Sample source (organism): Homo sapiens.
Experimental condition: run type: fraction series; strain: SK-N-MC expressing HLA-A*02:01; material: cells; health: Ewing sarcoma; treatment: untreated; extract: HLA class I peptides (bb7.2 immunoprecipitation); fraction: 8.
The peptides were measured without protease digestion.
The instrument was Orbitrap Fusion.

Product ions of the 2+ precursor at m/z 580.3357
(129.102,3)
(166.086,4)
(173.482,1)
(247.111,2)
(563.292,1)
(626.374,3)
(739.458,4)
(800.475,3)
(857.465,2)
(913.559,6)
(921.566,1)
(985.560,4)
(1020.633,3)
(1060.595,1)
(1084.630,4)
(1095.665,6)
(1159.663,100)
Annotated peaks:
mz,ion
800.475,y8
913.559,y9 +L
1060.595,y10 +M[Oxidation]
247.111,b2 +VM[Oxidation]
857.465,b8
985.560,b9 +K
1084.630,b10 +V
921.566,b9-CH4SO
1020.633,b10-CH4SO
1159.663,p
Suggested sequence: VM[Oxidation]LGGRNIKVG
Probability: 0.90
Theoretical neutral mass: 1158.6543 Da | Precursor mass error: +2.2 ppm | Protein match: Poly(U)-binding-splicing factor PUF60 (PUF60, Q9UHX1) | Residues: 193-203 | Organism: Homo sapiens | Neutral mass: 1158.657 Da | Stretches of unproven order: G4-I8